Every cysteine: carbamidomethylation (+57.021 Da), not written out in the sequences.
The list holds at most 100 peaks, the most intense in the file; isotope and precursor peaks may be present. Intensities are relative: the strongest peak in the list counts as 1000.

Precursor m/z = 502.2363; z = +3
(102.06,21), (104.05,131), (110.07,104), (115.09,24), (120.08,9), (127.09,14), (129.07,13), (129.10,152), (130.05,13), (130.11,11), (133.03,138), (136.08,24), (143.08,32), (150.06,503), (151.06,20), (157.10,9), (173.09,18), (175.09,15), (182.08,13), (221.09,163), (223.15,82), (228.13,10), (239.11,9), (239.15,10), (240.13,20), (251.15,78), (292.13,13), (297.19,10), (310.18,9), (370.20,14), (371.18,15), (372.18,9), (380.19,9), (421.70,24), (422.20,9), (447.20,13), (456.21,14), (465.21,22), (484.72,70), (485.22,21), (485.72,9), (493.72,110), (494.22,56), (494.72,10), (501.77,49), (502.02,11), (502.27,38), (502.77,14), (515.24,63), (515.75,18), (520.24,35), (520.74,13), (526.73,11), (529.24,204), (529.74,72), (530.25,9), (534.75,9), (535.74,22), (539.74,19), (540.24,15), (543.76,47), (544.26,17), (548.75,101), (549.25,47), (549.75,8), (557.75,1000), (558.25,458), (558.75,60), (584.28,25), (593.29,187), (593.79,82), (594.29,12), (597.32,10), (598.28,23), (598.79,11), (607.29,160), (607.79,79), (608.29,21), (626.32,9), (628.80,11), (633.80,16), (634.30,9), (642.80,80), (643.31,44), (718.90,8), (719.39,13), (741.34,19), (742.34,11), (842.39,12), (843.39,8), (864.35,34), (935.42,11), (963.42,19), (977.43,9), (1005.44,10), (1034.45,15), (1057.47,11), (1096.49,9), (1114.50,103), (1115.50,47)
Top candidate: HIHTHDTSGAGVAAM, probability 0.99
Calculated mass: 1503.6889 Da
Share of listed intensity explained: 80%
Backbone bonds with an ion: 11 of 14
Protein: Pyruvate carboxylase, mitochondrial (PC, P11498)
Location: 769-783
Observed mass: 1503.687 Da
Residues the ladder does not order: H1-I2, H3-H5
Matched peaks: 150.06 is y1 | 221.09 is y2 | 292.13 is y3 | 251.15 is b2 | 626.32 is b5 | 741.34 is b6 | 371.18 is b6++ | 842.39 is b7 | 421.70 is b7++ | 465.21 is b8++ | 493.72 is b9++ | 1057.47 is b10 | 529.24 is b10++ | 1114.50 is b11 | 557.75 is b11++ | 607.29 is b12++ | 642.80 is b13++ | 370.20 is b3-H2O | 456.21 is b8-H2O++ | 484.72 is b9-H2O++ | 520.24 is b10-H2O++ | 1096.49 is b11-H2O | 548.75 is b11-H2O++ | 598.28 is b12-H2O++ | 633.80 is b13-H2O++ | 223.15 is a2 | 115.09 is int. AA-CO | 129.07 is int. GA | 129.10 is int. GV-CO | 143.08 is int. AA | 157.10 is int. GV | 228.13 is int. AGV | 239.11 is int. HT | 104.05 is imm. M | 110.07 is imm. H | 130.11 is int. GV-CO isotope | 151.06 is y1 isotope | 422.20 is b7++ isotope | 485.22 is b9-H2O++ isotope | 485.72 is b9-H2O++ 2nd isotope | 494.22 is b9++ isotope | 494.72 is b9++ 2nd isotope | 520.74 is b10-H2O++ isotope | 529.74 is b10++ isotope | 530.25 is b10++ 2nd isotope | 549.25 is b11-H2O++ isotope | 549.75 is b11-H2O++ 2nd isotope | 558.25 is b11++ isotope | 558.75 is b11++ 2nd isotope | 598.79 is b12-H2O++ isotope | 607.79 is b12++ isotope | 608.29 is b12++ 2nd isotope | 634.30 is b13-H2O++ isotope | 643.31 is b13++ isotope | 742.34 is b6 isotope | 843.39 is b7 isotope | 1115.50 is b11 isotope

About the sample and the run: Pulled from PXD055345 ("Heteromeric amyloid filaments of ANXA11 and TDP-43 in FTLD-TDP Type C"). Origin (species): Homo sapiens. The sample: material: prefrontal cortex, sarkosyl-insoluble filament extract; clinical group: FTLD-TDP type C; extract: sarkosyl-insoluble, chymotrypsin digest; fraction: 2. The proteins underwent chymotrypsin digestion. Data were collected with HCD fragmentation on Q Exactive Plus.